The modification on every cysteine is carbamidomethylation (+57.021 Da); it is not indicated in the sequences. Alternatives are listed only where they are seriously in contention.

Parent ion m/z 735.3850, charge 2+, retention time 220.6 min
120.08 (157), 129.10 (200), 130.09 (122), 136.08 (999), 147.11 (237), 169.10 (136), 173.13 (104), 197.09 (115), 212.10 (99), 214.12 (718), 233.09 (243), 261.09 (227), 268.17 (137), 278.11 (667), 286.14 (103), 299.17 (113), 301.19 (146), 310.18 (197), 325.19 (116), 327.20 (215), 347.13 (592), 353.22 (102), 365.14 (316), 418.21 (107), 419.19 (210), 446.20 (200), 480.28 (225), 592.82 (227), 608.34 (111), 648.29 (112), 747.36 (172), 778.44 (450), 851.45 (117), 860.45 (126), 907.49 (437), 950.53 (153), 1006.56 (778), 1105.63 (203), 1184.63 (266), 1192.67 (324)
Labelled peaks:
129.10 y_1-H2O
130.09 y_1-NH3
136.08 immonium Y
147.11 y_1
261.09 b_2-NH3
278.11 b_2
286.14 int(VEG)
299.17 int(GLQ)
310.18 y_2
347.13 b_3-H2O
365.14 b_3
446.20 b_4-H2O
480.28 y_4
608.34 y_5
778.44 y_7
907.49 y_8
1006.56 y_9
1105.63 y_10
1192.67 y_11
First choice: YNSVVEGLQGLYK
How sure: secure
Alternatives: nothing close
Mods: none
Error: -0.5 ppm
Explained intensity: 63%
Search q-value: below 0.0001
From protein: Uncharacterized protein (TRIADDRAFT_56433, B3RY44)
Location: 47-59
Observed mass: 1468.755 Da

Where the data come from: Organism of origin: Trichoplax sp. H2. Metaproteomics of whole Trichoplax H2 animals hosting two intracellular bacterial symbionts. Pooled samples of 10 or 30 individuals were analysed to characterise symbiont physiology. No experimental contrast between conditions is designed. Sample details: material: whole animals. Digestion was done with trypsin. How were the spectra acquired? On Q Exactive, using HCD.